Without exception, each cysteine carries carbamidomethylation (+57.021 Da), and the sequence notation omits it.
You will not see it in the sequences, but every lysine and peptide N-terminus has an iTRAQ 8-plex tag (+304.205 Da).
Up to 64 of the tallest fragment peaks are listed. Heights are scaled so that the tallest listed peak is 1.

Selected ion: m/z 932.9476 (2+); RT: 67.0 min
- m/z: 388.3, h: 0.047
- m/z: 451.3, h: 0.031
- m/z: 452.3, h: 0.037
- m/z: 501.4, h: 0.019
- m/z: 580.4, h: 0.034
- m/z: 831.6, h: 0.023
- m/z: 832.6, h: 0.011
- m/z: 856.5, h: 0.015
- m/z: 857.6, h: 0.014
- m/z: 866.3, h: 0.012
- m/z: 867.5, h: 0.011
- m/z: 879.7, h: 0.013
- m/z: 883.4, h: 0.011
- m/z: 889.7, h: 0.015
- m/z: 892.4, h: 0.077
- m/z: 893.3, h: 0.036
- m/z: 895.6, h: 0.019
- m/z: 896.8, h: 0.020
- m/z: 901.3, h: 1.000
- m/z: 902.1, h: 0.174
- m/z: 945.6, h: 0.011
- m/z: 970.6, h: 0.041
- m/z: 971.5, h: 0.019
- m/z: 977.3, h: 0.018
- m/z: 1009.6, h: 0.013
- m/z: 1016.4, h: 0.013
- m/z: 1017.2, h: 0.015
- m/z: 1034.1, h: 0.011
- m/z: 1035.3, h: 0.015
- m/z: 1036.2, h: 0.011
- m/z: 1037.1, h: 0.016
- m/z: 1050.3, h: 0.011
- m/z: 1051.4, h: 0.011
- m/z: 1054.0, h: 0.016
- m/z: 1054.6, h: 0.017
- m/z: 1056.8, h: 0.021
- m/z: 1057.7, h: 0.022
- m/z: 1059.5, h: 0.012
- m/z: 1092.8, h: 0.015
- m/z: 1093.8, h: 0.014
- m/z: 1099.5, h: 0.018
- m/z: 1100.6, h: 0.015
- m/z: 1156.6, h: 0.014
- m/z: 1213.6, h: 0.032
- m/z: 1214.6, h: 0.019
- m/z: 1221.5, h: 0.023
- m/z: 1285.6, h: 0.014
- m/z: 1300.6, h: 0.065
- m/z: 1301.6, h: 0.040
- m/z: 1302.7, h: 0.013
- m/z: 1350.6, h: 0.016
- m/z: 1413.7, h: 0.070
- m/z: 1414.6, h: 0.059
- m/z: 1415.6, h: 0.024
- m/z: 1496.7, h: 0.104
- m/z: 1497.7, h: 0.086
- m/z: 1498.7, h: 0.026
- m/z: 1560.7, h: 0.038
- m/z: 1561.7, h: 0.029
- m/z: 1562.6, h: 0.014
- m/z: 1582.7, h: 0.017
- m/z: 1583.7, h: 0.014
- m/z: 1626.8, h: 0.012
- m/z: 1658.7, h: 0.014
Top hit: M[Oxidation]LSNENFEEYLR, 90%
Molecular formula: C74[13C]7H125N20[15N]O27S; Matched intensity: 20%; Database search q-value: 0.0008
Annotated peaks: 451.3 y3, 452.3 b1, 580.4 y4, 970.6 y7, 971.5 y7 iso1, 1213.6 y9, 1214.6 y9 iso1, 1300.6 y10, 1301.6 y10 iso1, 1413.7 y11, 1414.6 b9, 1415.6 b9 iso1, 1560.7 b10-17, 1561.7 b10-17 iso1

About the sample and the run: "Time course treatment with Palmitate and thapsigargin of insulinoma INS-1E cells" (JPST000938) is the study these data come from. Sample species: Rattus rattus. The digest was prepared with trypsin. Instrument: LTQ Orbitrap Velos, CID. Fragment m/z values are accurate only to about 0.5.